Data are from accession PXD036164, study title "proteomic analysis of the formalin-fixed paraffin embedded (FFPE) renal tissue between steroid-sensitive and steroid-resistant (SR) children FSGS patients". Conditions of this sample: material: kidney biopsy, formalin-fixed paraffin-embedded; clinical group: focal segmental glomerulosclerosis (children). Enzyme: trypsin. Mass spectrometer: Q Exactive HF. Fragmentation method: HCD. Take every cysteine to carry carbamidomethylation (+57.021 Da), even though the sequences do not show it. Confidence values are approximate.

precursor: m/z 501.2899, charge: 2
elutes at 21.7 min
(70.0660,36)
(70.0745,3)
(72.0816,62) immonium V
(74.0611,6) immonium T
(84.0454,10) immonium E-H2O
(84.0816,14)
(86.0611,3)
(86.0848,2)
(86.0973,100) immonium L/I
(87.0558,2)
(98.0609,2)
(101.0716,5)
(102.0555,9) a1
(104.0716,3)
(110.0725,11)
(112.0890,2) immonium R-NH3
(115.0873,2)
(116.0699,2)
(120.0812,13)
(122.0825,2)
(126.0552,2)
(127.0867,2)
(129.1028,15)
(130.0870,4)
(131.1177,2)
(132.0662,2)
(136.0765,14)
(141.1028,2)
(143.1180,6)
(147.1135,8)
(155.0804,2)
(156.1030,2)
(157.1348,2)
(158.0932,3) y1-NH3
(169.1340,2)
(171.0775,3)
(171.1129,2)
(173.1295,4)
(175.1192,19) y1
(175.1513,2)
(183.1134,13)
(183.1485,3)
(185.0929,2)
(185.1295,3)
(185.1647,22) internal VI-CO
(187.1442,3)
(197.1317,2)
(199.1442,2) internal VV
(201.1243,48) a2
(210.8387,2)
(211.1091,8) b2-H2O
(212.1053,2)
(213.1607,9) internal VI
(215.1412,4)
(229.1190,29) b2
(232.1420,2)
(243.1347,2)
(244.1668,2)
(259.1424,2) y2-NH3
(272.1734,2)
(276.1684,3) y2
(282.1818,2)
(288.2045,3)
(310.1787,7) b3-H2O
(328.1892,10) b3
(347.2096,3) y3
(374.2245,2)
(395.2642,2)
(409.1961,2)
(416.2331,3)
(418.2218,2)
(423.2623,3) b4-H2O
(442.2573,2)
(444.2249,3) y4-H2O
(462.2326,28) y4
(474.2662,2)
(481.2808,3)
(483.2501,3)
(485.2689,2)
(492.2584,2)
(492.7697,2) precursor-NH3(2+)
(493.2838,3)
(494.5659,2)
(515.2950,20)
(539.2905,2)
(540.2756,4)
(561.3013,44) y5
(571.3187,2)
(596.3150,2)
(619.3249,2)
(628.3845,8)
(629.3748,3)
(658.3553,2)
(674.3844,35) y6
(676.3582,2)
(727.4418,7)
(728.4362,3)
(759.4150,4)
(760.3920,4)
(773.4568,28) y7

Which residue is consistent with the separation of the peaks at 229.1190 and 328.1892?
A residue mass of 99.0684, that of valine (V), matches the observed gap of 99.0702.

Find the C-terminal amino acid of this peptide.
Arginine, R.

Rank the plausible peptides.
EVVIVS(+27.99)ATR - fairly high, 90%

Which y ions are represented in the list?
y1, y2, y3, y4, y5, y6 and y7.

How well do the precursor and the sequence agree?
Theory gives m/z 501.2849; the error is then +9.9 ppm.